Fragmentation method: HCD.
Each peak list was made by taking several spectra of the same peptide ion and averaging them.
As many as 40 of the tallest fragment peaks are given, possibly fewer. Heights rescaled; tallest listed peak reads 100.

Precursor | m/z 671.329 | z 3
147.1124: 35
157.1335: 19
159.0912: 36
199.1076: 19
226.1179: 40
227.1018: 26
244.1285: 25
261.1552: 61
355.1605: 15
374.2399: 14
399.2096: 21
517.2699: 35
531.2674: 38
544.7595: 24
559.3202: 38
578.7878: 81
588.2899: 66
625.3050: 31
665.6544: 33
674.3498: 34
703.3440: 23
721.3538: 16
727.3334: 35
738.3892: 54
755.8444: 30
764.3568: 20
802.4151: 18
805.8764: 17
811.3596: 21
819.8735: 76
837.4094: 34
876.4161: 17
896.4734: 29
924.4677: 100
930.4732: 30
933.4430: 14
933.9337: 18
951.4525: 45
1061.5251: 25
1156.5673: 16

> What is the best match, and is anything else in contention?
NQRPELWHNYN[Deamidated]GQINK - very strong

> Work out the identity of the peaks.
924.4677 = b7 | 819.8735 = b13^2 | 588.2899 = b9^2 | 261.1552 = y2 | 738.3892 = b6 | 951.4525 = y8 | 559.3202 = y5 | 531.2674 = b8^2 | 159.0912 = imm. W | 147.1124 = y1 | 727.3334 = b11^2 | 674.3498 = y6 | 837.4094 = y7 | 665.6544 = precursor-NH3^3 | 625.3050 = b5 | 755.8444 = b12^2 | 896.4734 = a7 | 227.1018 = int. PE | 1061.5251 = b8 | 244.1285 = y2-NH3 | 544.7595 = y9^2 | 811.3596 = b13-NH3^2 | 399.2096 = b3 | 199.1076 = int. PE-CO | 933.9337 = b15^2 iso1 | 876.4161 = b14^2 | 933.4430 = b15^2 | 374.2399 = y3

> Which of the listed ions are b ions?
b3, b5, b6, b7, b8, b9, b11, b12, b13, b14 and b15.

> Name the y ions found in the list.
y1, y2, y3, y5, y6, y7, y8 and y9.

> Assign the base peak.
It is b7 at m/z 924.4677: the first 7 residues (NQRPELW), charge 1+.